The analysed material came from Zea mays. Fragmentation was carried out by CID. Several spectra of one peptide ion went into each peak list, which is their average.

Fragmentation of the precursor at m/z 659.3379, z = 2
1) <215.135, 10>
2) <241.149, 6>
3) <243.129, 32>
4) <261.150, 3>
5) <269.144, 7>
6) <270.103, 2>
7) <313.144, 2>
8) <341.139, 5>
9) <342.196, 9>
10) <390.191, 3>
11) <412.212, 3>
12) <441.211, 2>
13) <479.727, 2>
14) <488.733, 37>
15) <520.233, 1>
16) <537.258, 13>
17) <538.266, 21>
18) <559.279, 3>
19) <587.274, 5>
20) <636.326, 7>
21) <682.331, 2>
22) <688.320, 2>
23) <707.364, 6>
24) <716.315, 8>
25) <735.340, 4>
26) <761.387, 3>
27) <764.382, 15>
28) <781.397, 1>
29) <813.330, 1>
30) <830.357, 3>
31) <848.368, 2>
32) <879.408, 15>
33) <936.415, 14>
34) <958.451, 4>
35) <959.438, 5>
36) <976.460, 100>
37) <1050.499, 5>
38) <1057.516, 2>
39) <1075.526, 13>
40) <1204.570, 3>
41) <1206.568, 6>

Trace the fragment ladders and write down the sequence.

The precursor at m/z 659.3379, charge 2+, has a neutral mass of 1316.661 Da.

Here is the y series, read from the C-terminus and starting from water plus a proton (19.018):
y2 261.150: +242.132 = tentatively E + L/I, or K + N, order unknown
y3 390.191: +129.041 = E
y4 537.258: +147.067 = F
y5 636.326: +99.068 = V
y6 707.364: +71.038 = A
y7 764.382: +57.018 = G
y8 879.408: +115.026 = D
y9 976.460: +97.052 = P
y10 1075.526: +99.066 = V
y11 1204.570: +129.044 = E
Subtracting the last y ion from MH+: 113.10 = L/I

For the b series, read from the N-terminus and start from a proton (1.007):
b2 243.129: +242.122 = tentatively E + L/I, or K + N, order unknown
b3 342.196: +99.067 = V
b ion 682.331: +340.135 = an unassigned stretch
b ion 781.397: +99.066 = V

These steps get as far as LEVPDGAVFE<gap 242.132>, leaving the gaps open. Mass does not tell L from I, so L stands for either.

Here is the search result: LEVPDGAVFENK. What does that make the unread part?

- NK: calculated 242.138, observed 242.132
Whole peptide: calculated 1316.661 Da, measured 1316.661.

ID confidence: 0.99
Ions assigned:
261.150,y2+ +NK
390.191,y3+ +E
537.258,y4+ +F
636.326,y5+ +V
707.364,y6+ +A
764.382,y7+ +G
879.408,y8+ +D
976.460,y9+ +P
488.733,y9++
1075.526,y10+ +V
538.266,y10++
1204.570,y11+ +E
243.129,b2+ +LE
342.196,b3+ +V
682.331,b7+
781.397,b8+ +V
520.233,y4-NH3+
958.451,y9-H2O+
959.438,y9-NH3+
479.727,y9-H2O++
215.135,a2+
270.103,internal PDG
341.139,internal PDGA
587.274,internal PDGAVF